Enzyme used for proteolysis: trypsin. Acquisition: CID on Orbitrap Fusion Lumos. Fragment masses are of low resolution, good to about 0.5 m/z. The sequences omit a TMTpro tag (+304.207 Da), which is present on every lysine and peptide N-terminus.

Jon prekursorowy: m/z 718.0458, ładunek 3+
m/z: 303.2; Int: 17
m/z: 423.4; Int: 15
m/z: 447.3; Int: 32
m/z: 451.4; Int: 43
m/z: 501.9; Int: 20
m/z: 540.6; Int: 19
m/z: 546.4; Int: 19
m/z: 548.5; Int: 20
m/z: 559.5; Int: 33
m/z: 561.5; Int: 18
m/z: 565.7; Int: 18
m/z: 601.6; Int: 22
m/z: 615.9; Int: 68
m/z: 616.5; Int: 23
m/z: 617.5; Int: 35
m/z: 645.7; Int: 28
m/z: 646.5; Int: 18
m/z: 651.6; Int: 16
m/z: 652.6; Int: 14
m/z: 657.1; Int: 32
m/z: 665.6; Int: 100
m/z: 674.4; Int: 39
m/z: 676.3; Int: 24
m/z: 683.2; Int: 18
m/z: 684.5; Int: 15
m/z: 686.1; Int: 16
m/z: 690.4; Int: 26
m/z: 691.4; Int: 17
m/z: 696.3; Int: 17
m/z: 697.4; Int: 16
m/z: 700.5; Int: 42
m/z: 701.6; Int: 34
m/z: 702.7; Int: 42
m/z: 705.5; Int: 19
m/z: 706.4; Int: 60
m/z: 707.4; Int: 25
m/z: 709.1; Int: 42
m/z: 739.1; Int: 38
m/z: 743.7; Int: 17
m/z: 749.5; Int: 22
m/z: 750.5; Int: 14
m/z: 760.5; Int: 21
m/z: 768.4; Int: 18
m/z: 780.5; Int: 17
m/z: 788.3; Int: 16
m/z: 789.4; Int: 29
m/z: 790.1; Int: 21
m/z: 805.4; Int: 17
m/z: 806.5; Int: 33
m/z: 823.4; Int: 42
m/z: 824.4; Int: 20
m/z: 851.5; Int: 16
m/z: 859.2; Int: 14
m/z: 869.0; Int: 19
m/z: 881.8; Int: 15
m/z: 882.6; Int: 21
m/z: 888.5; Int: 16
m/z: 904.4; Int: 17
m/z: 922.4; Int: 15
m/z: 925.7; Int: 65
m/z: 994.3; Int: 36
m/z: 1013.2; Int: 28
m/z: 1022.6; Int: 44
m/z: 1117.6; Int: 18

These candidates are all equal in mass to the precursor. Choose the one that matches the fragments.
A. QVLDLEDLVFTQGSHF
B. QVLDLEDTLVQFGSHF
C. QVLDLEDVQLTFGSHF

A, which is QVLDLEDLVFTQGSHF.

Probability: 99%
Assignments: 303.2 y2, 447.3 y4, 615.9 b8²⁺, 617.5 a3, 665.6 b9²⁺, 676.3 y6, 739.1 b10²⁺, 760.5 b4, 789.4 b11²⁺, 805.4 y7-H2O, 823.4 y7, 824.4 y7 M+1, 922.4 y8, 925.7 b14²⁺, 994.3 b15²⁺, 1117.6 b7